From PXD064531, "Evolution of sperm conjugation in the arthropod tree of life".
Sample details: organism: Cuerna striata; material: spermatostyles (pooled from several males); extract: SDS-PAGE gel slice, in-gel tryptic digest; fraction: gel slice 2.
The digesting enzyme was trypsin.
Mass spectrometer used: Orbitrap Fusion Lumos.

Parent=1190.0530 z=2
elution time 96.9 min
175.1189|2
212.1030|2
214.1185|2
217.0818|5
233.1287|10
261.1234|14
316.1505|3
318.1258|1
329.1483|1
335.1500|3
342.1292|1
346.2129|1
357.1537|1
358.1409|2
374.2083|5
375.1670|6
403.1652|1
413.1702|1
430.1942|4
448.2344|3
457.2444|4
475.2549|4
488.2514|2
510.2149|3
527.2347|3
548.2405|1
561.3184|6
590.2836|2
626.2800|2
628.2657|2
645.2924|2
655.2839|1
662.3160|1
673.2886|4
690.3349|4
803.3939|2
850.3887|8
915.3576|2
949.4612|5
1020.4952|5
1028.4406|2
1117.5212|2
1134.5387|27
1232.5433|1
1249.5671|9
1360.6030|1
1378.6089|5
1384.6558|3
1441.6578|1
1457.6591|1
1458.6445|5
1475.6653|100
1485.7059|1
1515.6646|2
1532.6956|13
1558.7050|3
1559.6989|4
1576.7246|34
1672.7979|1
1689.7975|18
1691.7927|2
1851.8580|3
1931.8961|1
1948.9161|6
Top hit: TDVNPYITPEDNAVC(cam)ELIC(cam)R
Match probability: 0.99
Modifications: carbamidomethylation on C15 and carbamidomethylation on C19 | Molecular formula: C100H159N27O36S2 | Monoisotopic mass: 2378.0882 Da | Error: +1.3 ppm | Intensity explained: 84% | Backbone bonds with an ion: 16 of 19 | From protein: Outer dense fiber protein 3 (g.15499, A0A1B6GHM7) | Residues: 110-129 | Precursor neutral mass: 2378.091 Da
Identified fragments: y1 = 175.1189, int(NP) = 212.1030, int(VN) = 214.1185, b2 = 217.0818, int(PY-28) = 233.1287, int(PY) = 261.1234, b3 = 316.1505, y2-17 = 318.1258, int(DVN) = 329.1483, y2 = 335.1500, int(PED) = 342.1292, int(PYI) = 374.2083, int(NPY) = 375.1670, int(C(cam)EL) = 403.1652, b4-17 = 413.1702, b4 = 430.1942, y3 = 448.2344, int(PYIT) = 475.2549, int(NPYI) = 488.2514, b5-17 = 510.2149, y4 = 561.3184, int(PEDNAV) = 626.2800, b6-17 = 673.2886, b7 = 803.3939, y6 = 850.3887, y7 = 949.4612, y8 = 1020.4952, y9-17 = 1117.5212, y9 = 1134.5387, y10-17 = 1232.5433, y10 = 1249.5671, y11-18 = 1360.6030, y11 = 1378.6089, y12-18 = 1457.6591, y12-17 = 1458.6445, y12 = 1475.6653, y13-18 = 1558.7050, y13-18 iso1 = 1559.6989, y13 = 1576.7246, y14 = 1689.7975